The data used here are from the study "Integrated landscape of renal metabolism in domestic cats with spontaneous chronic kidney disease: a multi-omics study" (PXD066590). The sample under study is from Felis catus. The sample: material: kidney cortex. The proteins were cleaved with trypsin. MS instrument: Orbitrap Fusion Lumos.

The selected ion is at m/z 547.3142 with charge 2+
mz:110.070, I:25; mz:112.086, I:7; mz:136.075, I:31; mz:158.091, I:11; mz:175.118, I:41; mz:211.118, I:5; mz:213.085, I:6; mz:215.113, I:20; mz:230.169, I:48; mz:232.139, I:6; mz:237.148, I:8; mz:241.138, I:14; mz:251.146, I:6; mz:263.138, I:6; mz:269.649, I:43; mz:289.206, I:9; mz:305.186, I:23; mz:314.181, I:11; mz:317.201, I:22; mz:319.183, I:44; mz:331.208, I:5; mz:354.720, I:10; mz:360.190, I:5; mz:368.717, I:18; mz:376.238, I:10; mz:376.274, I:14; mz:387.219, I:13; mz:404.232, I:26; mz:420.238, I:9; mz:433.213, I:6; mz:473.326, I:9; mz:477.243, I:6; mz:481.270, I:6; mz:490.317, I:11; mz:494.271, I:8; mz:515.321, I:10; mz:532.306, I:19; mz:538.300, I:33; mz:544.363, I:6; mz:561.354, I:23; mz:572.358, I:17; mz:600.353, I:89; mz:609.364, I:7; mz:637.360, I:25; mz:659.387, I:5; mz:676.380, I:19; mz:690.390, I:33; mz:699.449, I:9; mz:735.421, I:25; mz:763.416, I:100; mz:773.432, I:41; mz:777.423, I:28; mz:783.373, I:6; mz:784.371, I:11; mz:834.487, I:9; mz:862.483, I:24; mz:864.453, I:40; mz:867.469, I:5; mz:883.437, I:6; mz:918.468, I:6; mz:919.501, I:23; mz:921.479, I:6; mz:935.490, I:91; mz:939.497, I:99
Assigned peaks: y1 +R = 175.118; y2 +G = 232.139; y3 +V = 331.208; y4 +Y = 494.271; y6 +PV = 690.390; y7 +S = 777.423; b1 +[+229.1629]-S = 317.201; b2 +S = 404.232; b4 +PV = 600.353; b5 +Y = 763.416; b6 +V = 862.483; b7 +G = 919.501; y1-NH3 = 158.091; y2-NH3 = 215.113; y3-NH3 = 314.181; y4-NH3 = 477.243; a1 = 289.206; a2 = 376.238; a4 = 572.358; a5 = 735.421; a6 = 834.487; internal PVY = 360.190; imm(R-NH3) = 112.086; imm(Y) = 136.075; whole tag = 230.169
Ranking:
1. [+229.1629]-SSPVYVGR (confident, 99%)
Mods: a TMT 6/10/11-plex tag on the N-terminus; Molecular formula: C46[13C]4H81N12[15N]O14; Precursor mass error: +0.7 ppm; Matched intensity: 45%; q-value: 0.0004; Protein match: Protein-glutamine gamma-glutamyltransferase 2 (TGM2, A0ABI7XYT1); Position in protein: 304-311; Organism: Felis catus; Observed mass: 1092.614 Da; Order not fixed by the main ion series: P3-V4
Apparently also in the isolation window: [+229.1629]-NHGVVMPDANK[+229.1629] (3+), giving y1 = 376.274; b2 = 481.270; y2 = 490.317; y3 = 561.354; b4 = 637.360; y4 = 676.380; y5 = 773.432; b6 = 867.469